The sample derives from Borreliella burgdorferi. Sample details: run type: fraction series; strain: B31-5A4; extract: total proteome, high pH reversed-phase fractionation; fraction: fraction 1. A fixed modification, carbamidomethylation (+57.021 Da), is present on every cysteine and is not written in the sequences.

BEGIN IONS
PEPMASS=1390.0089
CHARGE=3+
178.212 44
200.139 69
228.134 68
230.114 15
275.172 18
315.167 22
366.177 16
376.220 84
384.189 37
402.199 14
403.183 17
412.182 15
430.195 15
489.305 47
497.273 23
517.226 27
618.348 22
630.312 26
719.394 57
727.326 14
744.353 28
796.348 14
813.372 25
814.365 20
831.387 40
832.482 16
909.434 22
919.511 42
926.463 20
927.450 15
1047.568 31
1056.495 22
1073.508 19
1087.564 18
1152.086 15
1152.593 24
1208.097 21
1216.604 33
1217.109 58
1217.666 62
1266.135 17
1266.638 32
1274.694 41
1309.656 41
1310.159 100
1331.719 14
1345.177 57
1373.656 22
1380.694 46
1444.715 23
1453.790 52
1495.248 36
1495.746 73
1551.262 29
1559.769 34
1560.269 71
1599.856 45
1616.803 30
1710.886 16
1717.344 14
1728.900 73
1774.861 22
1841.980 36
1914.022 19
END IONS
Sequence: none found
Precursor neutral mass: 4167.005 Da